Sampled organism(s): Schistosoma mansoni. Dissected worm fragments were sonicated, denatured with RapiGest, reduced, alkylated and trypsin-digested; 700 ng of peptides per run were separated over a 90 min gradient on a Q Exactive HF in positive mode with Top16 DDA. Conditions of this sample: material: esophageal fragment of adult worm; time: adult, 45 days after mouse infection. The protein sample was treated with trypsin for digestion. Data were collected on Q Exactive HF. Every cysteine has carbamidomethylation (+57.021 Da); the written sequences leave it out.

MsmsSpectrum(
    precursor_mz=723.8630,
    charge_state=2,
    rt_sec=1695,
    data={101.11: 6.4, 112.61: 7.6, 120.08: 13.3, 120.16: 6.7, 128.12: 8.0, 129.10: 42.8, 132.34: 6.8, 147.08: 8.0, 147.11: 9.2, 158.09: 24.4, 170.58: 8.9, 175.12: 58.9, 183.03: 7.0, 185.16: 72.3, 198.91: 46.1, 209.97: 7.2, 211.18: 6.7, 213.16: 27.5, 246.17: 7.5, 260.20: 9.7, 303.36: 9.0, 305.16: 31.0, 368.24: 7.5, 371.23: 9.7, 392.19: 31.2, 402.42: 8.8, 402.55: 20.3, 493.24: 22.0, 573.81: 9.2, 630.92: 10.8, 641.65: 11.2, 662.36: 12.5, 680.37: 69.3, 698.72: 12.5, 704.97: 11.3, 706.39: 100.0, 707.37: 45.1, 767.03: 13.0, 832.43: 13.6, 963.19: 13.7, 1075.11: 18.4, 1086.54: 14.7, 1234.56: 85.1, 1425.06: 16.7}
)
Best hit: VITGDEEKNQWK
How sure: fairly high
Runners-up: nothing close
Modified residues: none | Chemical formula: C63H99N17O22 | Monoisotopic mass: 1445.7151 Da | Error: -2.5 ppm | Matched intensity: 27% | Backbone bonds with an ion: 4 of 11 | Protein's organism: Schistosoma mansoni
Peak assignments:
m/z 147.11: y1 +K
m/z 832.43: y6
m/z 1234.56: y10
m/z 213.16: b2 +VI
m/z 371.23: b4 +TG
m/z 129.10: y1-H2O
m/z 185.16: a2
m/z 101.11: immonium K